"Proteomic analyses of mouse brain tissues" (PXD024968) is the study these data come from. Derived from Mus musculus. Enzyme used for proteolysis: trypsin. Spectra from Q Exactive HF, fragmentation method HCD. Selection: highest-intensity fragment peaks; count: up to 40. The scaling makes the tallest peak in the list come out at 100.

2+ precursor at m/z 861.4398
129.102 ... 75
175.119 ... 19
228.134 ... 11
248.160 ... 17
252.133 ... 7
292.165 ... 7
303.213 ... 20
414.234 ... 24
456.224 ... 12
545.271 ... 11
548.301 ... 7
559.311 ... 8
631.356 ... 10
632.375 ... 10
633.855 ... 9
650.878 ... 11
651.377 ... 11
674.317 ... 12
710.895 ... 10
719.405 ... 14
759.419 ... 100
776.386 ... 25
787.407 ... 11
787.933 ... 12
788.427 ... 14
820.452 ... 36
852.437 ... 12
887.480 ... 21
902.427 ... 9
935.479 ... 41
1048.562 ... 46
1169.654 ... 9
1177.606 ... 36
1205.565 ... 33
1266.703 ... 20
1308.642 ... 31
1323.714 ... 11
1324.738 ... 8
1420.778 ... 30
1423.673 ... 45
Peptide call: GLKDMELDTSSIEKR, very strong
Elemental formula: C71H124N20O27S
Mass error: -0.9 ppm
Intensity explained: 47%
Bond coverage: 11 of 14
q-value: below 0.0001
Protein match: Ryanodine receptor 1 (Ryr1, E9PZQ0)
Organism: Mus musculus
Matched peaks: 175.119: y1, 303.213: y2, 414.234: b4, 545.271: b5, 632.375: y5, 674.317: b6, 719.405: y6, 776.386: y13++, 787.407: b7, 820.452: y7, 852.437: p-H2O++, 902.427: b8, 935.479: y8, 1048.562: y9, 1177.606: y10, 1308.642: y11, 1423.673: y12
Probable second peptide in the scan: FGPPGPPGKPEISNVTK (2+, m/z 861.47): 248.160: y2, 456.224: b5, 548.301: y5, 887.480: y8, 1169.654: y11, 1266.703: y12, 1420.778: y14